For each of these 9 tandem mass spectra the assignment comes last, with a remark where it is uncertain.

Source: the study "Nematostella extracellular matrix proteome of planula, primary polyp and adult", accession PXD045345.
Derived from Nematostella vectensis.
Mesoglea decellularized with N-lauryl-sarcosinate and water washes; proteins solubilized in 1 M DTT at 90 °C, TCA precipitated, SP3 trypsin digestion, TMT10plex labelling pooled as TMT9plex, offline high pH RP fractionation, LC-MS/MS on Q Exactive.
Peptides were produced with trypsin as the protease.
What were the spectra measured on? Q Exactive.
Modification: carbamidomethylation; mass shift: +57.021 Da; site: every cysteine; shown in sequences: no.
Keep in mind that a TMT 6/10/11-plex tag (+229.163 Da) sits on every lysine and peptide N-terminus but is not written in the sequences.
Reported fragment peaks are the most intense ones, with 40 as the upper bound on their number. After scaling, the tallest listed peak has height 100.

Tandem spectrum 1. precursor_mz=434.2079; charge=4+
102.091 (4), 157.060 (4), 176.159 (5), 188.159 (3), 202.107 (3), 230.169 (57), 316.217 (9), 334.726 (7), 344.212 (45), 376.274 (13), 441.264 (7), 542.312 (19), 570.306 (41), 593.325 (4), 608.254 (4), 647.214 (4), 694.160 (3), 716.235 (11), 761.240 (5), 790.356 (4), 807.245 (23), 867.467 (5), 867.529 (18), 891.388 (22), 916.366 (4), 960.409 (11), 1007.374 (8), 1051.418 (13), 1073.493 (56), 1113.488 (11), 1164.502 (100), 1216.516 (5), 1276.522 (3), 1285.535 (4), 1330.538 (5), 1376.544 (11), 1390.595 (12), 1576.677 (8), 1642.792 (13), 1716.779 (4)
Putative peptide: unidentified

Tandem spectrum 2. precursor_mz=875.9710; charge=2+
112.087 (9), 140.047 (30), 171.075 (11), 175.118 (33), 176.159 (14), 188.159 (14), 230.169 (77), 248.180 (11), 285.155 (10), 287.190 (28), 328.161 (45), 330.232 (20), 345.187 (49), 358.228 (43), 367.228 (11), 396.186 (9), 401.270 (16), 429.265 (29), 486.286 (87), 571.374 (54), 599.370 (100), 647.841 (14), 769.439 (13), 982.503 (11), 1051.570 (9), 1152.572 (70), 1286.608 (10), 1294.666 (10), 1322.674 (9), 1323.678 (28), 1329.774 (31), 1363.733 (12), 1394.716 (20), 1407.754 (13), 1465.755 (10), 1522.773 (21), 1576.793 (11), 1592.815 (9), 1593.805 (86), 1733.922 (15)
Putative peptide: GAAGLP(+15.99)GPQGANGIP(+15.99)GR
Probability: 0.75
Other contenders: none found
Ions assigned:
112.087 9 imm R-NH3
140.047 30 ?
171.075 11 int P(+15.99)G
175.118 33 y1
176.159 14 ?
188.159 14 ?
230.169 77 tag ion
248.180 11 ?
285.155 10 int NGI
287.190 28 b1
328.161 45 y3-NH3
330.232 20 a2
345.187 49 y3
358.228 43 b2
367.228 11 ?
396.186 9 int P(+15.99)GPQ
401.270 16 a3
429.265 29 b3
486.286 87 b4
571.374 54 a5
599.370 100 b5
647.841 14 ?
769.439 13 b7
982.503 11 y10
1051.570 9 b10
1152.572 70 y12
1286.608 10 ?
1294.666 10 ?
1322.674 9 y14
1323.678 28 ?
1329.774 31 ?
1363.733 12 ?
1394.716 20 ?
1407.754 13 ?
1465.755 10 ?
1522.773 21 ?
1576.793 11 ?
1592.815 9 ?
1593.805 86 ?
1733.922 15 ?

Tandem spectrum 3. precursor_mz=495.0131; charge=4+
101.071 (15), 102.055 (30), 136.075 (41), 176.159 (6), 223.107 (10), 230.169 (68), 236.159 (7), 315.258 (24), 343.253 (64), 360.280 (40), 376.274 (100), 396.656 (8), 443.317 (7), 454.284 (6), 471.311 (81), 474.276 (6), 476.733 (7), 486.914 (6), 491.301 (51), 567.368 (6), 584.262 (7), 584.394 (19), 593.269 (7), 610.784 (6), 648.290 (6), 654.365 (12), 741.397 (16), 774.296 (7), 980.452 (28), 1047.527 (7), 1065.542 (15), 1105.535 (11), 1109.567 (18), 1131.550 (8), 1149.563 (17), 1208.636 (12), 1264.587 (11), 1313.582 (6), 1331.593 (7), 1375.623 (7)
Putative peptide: IQLEDGTLVSYDK + a calcium ion in place of two protons (+37.947 Da) (site open)
Probability: 0.90
Other contenders: none found
Ions assigned:
101.071 15 imm Q
102.055 30 imm E
136.075 41 imm Y
176.159 6 ?
223.107 10 ?
230.169 68 tag ion
236.159 7 ?
315.258 24 a1
343.253 64 b1
360.280 40 ?
376.274 100 y1
396.656 8 ?
443.317 7 a2
454.284 6 b2-NH3
471.311 81 b2
474.276 6 y2-NH3
476.733 7 ?
486.914 6 ?
491.301 51 y2
567.368 6 b3-NH3
584.262 7 ?
584.394 19 b3
593.269 7 ?
610.784 6 ?
648.290 6 ?
654.365 12 y3
741.397 16 y4
774.296 7 ?
980.452 28 ?
1047.527 7 ?
1065.542 15 ?
1105.535 11 ?
1109.567 18 ?
1131.550 8 ?
1149.563 17 ?
1208.636 12 ?
1264.587 11 y9
1313.582 6 ?
1331.593 7 ?
1375.623 7 y10-H2O

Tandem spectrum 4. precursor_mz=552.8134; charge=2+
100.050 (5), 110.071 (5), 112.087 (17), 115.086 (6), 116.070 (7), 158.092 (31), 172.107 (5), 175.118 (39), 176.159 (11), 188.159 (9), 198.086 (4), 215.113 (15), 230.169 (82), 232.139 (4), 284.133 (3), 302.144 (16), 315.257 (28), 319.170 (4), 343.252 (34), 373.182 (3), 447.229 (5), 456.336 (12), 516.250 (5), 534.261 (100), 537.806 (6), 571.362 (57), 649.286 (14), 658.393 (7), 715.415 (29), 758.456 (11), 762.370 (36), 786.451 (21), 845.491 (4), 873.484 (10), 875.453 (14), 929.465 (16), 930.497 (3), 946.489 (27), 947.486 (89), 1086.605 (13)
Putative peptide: ILDSGASGR
Probability: 0.99
Other contenders: none found
Calculated monoisotopic mass: 1103.6138 Da
Backbone bonds with an ion: 8 of 8
Peptide ends: one end was not made by the enzyme
Ions assigned:
100.050 5 ?
110.071 5 ?
112.087 17 imm R-NH3
115.086 6 ?
116.070 7 ?
158.092 31 y1-NH3
172.107 5 ?
175.118 39 y1
176.159 11 ?
188.159 9 ?
198.086 4 ?
215.113 15 y2-NH3
230.169 82 tag ion
232.139 4 y2
284.133 3 ?
302.144 16 y3-NH3
315.257 28 a1
319.170 4 y3
343.252 34 b1
373.182 3 y4-NH3
447.229 5 y5
456.336 12 b2
516.250 5 y6-H2O
534.261 100 y6
537.806 6 ?
571.362 57 b3
649.286 14 y7
658.393 7 b4
715.415 29 b5
758.456 11 a6
762.370 36 y8
786.451 21 b6
845.491 4 a7
873.484 10 b7
875.453 14 ?
929.465 16 ?
930.497 3 b8
946.489 27 ?
947.486 89 ?
1086.605 13 ?

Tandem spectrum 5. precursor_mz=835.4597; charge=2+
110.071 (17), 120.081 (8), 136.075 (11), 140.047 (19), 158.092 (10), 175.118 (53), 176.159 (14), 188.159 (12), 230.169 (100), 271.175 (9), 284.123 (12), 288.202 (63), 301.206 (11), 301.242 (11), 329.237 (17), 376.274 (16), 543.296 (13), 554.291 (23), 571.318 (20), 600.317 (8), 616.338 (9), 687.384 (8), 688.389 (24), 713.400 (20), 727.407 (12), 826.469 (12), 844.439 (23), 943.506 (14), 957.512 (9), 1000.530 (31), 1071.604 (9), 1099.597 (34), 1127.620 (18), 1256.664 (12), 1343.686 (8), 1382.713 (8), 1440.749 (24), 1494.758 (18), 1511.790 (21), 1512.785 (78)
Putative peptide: PSEGLMVGVPGELR
Probability: 0.99
Other contenders: none found
Calculated monoisotopic mass: 1668.9072 Da
Backbone bonds with an ion: 11 of 13
Ions assigned:
110.071 17 ?
120.081 8 ?
136.075 11 ?
140.047 19 ?
158.092 10 y1-NH3
175.118 53 y1
176.159 14 ?
188.159 12 ?
230.169 100 tag ion
271.175 9 y2-NH3
284.123 12 int PGE
288.202 63 y2
301.206 11 ?
301.242 11 ?
329.237 17 ?
376.274 16 ?
543.296 13 b3
554.291 23 y5-NH3
571.318 20 y5
600.317 8 b4
616.338 9 ?
687.384 8 ?
688.389 24 ?
713.400 20 b5
727.407 12 y7
826.469 12 y8
844.439 23 b6
943.506 14 b7
957.512 9 y9
1000.530 31 b8
1071.604 9 a9
1099.597 34 b9
1127.620 18 y11
1256.664 12 y12
1343.686 8 y13
1382.713 8 b12
1440.749 24 ?
1494.758 18 ?
1511.790 21 ?
1512.785 78 ?

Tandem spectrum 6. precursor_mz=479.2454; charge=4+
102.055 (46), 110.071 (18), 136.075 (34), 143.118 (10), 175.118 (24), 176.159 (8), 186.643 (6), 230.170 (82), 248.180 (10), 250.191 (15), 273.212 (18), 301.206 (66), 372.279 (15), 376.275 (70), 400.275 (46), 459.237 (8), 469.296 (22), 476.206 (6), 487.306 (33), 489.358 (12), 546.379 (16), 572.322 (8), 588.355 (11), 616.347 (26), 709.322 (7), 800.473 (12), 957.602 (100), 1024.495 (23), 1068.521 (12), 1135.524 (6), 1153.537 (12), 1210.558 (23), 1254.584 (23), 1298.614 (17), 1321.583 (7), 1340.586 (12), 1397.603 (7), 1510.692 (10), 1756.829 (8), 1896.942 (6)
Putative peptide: AVSETEYTGYGLK + a calcium ion in place of two protons (+37.947 Da) (site open)
Probability: 0.90
Other contenders: none found
Ions assigned:
102.055 46 imm E
110.071 18 ?
136.075 34 imm Y
143.118 10 ?
175.118 24 ?
176.159 8 ?
186.643 6 ?
230.170 82 tag ion
248.180 10 ?
250.191 15 ?
273.212 18 a1
301.206 66 b1
372.279 15 a2
376.275 70 y1
400.275 46 b2
459.237 8 ?
469.296 22 b3-H2O
476.206 6 ?
487.306 33 b3
489.358 12 y2
546.379 16 y3
572.322 8 ?
588.355 11 a4
616.347 26 b4
709.322 7 ?
800.473 12 ?
957.602 100 ?
1024.495 23 ?
1068.521 12 ?
1135.524 6 ?
1153.537 12 ?
1210.558 23 ?
1254.584 23 ?
1298.614 17 y9
1321.583 7 ?
1340.586 12 ?
1397.603 7 ?
1510.692 10 ?
1756.829 8 ?
1896.942 6 ?

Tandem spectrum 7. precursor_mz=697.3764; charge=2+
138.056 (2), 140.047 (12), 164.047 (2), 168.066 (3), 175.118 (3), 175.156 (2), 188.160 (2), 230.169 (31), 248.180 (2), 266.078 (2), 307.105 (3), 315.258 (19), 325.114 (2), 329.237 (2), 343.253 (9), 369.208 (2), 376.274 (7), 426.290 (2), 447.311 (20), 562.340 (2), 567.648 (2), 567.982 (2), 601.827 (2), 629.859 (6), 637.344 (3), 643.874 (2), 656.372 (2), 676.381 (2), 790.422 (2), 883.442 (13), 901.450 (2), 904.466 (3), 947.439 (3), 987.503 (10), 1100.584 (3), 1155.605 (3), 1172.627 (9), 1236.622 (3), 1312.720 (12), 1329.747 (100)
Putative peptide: IM(+15.99)NNNDAK
Probability: 0.99
Other contenders: none found
Calculated monoisotopic mass: 1392.7437 Da
Backbone bonds with an ion: 7 of 7
Peptide ends: one end was not made by the enzyme
Ions assigned:
138.056 2 ?
140.047 12 ?
164.047 2 ?
168.066 3 ?
175.118 3 ?
175.156 2 ?
188.160 2 ?
230.169 31 tag ion
248.180 2 ?
266.078 2 ?
307.105 3 ?
315.258 19 a1
325.114 2 ?
329.237 2 ?
343.253 9 b1
369.208 2 ?
376.274 7 y1
426.290 2 b2-CH4SO
447.311 20 y2
562.340 2 y3
567.648 2 ?
567.982 2 ?
601.827 2 ?
629.859 6 ?
637.344 3 ?
643.874 2 ?
656.372 2 ?
676.381 2 y4
790.422 2 y5
883.442 13 b6-CH4SO
901.450 2 ?
904.466 3 y6
947.439 3 b6
987.503 10 y7-CH4SO
1100.584 3 ?
1155.605 3 ?
1172.627 9 ?
1236.622 3 ?
1312.720 12 ?
1329.747 100 ?

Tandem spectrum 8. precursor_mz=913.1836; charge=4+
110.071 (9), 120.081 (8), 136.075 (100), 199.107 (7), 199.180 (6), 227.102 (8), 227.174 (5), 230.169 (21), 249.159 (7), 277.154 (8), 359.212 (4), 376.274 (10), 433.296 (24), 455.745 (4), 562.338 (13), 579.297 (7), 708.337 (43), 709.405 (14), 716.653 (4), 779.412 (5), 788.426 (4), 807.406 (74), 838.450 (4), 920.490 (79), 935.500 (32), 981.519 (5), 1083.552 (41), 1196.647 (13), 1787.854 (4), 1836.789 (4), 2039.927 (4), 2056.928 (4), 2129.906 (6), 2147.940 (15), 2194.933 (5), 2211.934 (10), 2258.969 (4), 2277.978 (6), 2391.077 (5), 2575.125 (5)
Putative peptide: EGYEVLYLIEPVDEYCM(+15.99)QSLPEFEGK and a potassium ion in place of a proton (+37.956 Da), position not fixed by the fragments
Probability: 0.70
Other contenders: EGYEVLYLIEP(+15.99)VDEYCMQSLPEFEGK and a potassium ion in place of a proton (+37.956 Da), position not fixed by the fragments (0.20)
The peaks do not settle the modification site.
Ions assigned (first sequence):
110.071 9 ?
120.081 8 imm F
136.075 100 imm Y
199.107 7 int EP-CO
199.180 6 int LI-CO
227.102 8 int EP
227.174 5 int LI
230.169 21 tag ion
249.159 7 int LY-CO
277.154 8 int LY
359.212 4 b1
376.274 10 y1
433.296 24 y2
455.745 4 ?
562.338 13 y3
579.297 7 b3
708.337 43 b4
709.405 14 y4
716.653 4 ?
779.412 5 a5
788.426 4 ?
807.406 74 b5
838.450 4 y5
920.490 79 b6
935.500 32 y6
981.519 5 ?
1083.552 41 b7
1196.647 13 ?
1787.854 4 b13
1836.789 4 ?
2039.927 4 ?
2056.928 4 ?
2129.906 6 ?
2147.940 15 y16-CH4SO
2194.933 5 y16-NH3
2211.934 10 y16
2258.969 4 ?
2277.978 6 ?
2391.077 5 ?
2575.125 5 ?

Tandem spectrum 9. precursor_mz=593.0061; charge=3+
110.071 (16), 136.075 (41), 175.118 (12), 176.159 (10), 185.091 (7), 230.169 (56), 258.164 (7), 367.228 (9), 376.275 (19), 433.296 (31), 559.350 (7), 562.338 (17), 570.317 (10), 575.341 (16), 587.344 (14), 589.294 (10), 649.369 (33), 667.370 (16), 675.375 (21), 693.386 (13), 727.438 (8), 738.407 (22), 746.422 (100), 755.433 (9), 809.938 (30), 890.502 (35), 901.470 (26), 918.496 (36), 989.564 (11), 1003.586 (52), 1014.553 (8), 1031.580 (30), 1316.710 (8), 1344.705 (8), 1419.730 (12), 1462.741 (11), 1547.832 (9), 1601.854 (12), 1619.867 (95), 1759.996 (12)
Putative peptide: SNRPAYLPSEGK
Probability: 0.99
Other contenders: none found
Calculated monoisotopic mass: 1775.9936 Da
Backbone bonds with an ion: 8 of 11
Peptide ends: one end was not made by the enzyme
Ions assigned:
110.071 16 ?
136.075 41 imm Y
175.118 12 ?
176.159 10 ?
185.091 7 int PS
230.169 56 tag ion
258.164 7 ?
367.228 9 ?
376.275 19 y1
433.296 31 y2
559.350 7 a3
562.338 17 y3
570.317 10 b3-NH3
575.341 16 ?
587.344 14 b3
589.294 10 ?
649.369 33 y4
667.370 16 b4-NH3
675.375 21 ?
693.386 13 ?
727.438 8 a5
738.407 22 b5-NH3
746.422 100 y5
755.433 9 b5
809.938 30 ?
890.502 35 a6
901.470 26 b6-NH3
918.496 36 b6
989.564 11 ?
1003.586 52 a7
1014.553 8 b7-NH3
1031.580 30 b7
1316.710 8 a10
1344.705 8 b10
1419.730 12 ?
1462.741 11 ?
1547.832 9 ?
1601.854 12 ?
1619.867 95 ?
1759.996 12 ?